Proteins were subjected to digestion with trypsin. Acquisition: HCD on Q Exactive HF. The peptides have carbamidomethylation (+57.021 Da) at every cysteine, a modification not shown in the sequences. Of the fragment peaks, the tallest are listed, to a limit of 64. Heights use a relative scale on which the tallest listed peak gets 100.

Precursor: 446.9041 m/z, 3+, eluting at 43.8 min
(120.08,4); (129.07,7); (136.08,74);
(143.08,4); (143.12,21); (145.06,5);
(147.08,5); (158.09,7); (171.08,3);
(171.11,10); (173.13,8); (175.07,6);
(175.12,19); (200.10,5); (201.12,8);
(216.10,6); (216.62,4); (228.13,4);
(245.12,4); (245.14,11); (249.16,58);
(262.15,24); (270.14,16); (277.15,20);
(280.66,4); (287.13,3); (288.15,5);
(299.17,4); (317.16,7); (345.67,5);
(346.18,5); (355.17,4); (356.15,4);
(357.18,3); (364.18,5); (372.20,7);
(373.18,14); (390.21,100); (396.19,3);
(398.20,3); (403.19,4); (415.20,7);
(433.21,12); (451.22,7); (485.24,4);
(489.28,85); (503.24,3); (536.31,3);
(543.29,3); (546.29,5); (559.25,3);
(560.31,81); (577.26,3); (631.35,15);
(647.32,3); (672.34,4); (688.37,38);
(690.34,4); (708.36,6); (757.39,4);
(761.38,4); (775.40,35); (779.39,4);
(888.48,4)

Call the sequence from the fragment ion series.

The precursor has m/z 446.9041 and charge 3+, which gives a neutral mass of 1337.690 Da.

y ladder as read from the C-terminus, with water plus a proton (19.018) as the base:
y1 175.12: +156.10 = R
y2 262.15: +87.03 = S
y3 390.21: +128.06 = Q
y4 489.28: +99.07 = V
y5 560.31: +71.03 = A
y6 631.35: +71.04 = A
y7 688.37: +57.02 = G
y8 775.40: +87.03 = S
y9 888.48: +113.08 = L/I
Final y -> MH+: 450.22 = a gap, not read here

The b series goes from the N-terminus, and its starting value is a proton (1.007):
b2 277.15: +276.14 = a gap (could be L/I + Y, in either order)
b3 364.18: +87.03 = S
b4 451.22: +87.04 = S
b(n) 708.36: +257.14 = a gap (could be E + K, or R + T, in either order)
b(n) 779.39: +71.03 = A

That gives [276.14]SSLSGAAVQSR; these steps do not settle the rest. I and L are not distinguished.

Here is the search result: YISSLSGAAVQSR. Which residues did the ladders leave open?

- YI: calculated 276.147, observed 276.14
Its calculated mass is 1337.694 Da, and the precursor gives 1337.690.

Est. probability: 0.99
Peaks accounted for: 175.12 -> y1; 262.15 -> y2; 390.21 -> y3; 489.28 -> y4; 245.14 -> y4^2+; 560.31 -> y5; 280.66 -> y5^2+; 631.35 -> y6; 688.37 -> y7; 775.40 -> y8; 888.48 -> y9; 277.15 -> b2; 364.18 -> b3; 451.22 -> b4; 708.36 -> b7; 779.39 -> b8; 158.09 -> y1-NH3; 245.12 -> y2-NH3; 372.20 -> y3-H2O; 373.18 -> y3-NH3; 543.29 -> y5-NH3; 757.39 -> y8-H2O; 346.18 -> b3-H2O; 433.21 -> b4-H2O; 546.29 -> b5-H2O; 690.34 -> b7-H2O; 761.38 -> b8-H2O; 249.16 -> a2; 129.07 -> GA internal; 143.08 -> AA internal; 143.12 -> AV-CO internal; 145.06 -> SG internal; 147.08 -> SS-CO internal; 171.11 -> AV internal; 173.13 -> IS-CO internal; 175.07 -> SS internal; 200.10 -> GAA internal; 201.12 -> IS internal; 216.10 -> QS internal; 228.13 -> VQ internal; 270.14 -> ISS-H2O internal; 287.13 -> SGAA internal; 288.15 -> ISS internal; 299.17 -> AVQ internal; 136.08 -> Imm-Y